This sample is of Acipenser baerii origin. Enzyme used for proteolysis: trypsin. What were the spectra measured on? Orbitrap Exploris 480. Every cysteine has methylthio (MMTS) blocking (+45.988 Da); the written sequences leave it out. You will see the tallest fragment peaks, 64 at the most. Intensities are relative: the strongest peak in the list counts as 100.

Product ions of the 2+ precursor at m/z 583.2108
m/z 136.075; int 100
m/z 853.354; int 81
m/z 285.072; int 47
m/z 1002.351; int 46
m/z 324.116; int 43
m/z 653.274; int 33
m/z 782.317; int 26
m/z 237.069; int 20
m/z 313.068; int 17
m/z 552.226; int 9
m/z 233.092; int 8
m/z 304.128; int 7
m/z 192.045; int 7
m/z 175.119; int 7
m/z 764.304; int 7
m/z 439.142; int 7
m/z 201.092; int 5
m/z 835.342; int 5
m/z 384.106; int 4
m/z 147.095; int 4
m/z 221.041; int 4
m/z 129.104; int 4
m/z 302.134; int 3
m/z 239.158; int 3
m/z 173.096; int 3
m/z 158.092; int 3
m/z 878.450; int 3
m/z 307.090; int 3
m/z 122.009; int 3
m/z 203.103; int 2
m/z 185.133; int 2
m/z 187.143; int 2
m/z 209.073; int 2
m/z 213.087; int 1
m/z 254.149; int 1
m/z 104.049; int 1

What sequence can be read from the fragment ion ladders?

Precursor (2+) at m/z 583.2108: neutral mass 1164.407 Da.

y-ion series, C-terminus onward, starting at 19.018 (water plus a proton):
y1 175.119: +156.101 = R
y2 324.116: +148.997 = C(+45.99)
y3 439.142: +115.026 = perhaps D
y4 552.226: +113.084 = L/I
y5 653.274: +101.048 = T
y6 782.317: +129.043 = E
y7 853.354: +71.037 = A
y8 1002.351: +148.997 = C(+45.99)
MH+ minus the last y ion: 163.06 = Y

The b series goes from the N-terminus, and its starting value is a proton (1.007):
b2 313.068: +312.061 = tentatively C(+45.99) + Y, order unknown
b3 384.106: +71.038 = A

Combined: YCAETL[115.026 Da]CR. These steps give only the mass of each gap. Read L as L or I.

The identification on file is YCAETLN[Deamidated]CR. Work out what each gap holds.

N[Deamidated] accounts for the 115.026 gap (calc. 115.027).
Calculated mass 1164.407 Da; observed 1164.407 Da.

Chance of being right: 0.99
Interpreted peaks: immonium Y 136.075 | y(1)-NH3 158.092 | y(1) 175.119 | int CA 221.041 | a(2) 285.072 | int AET 302.134 | y(2)-NH3 307.090 | b(2) 313.068 | y(2) 324.116 | b(3) 384.106 | y(3) 439.142 | y(4) 552.226 | y(5) 653.274 | y(6)-H2O 764.304 | y(6) 782.317 | y(7)-H2O 835.342 | y(7) 853.354 | y(8) 1002.351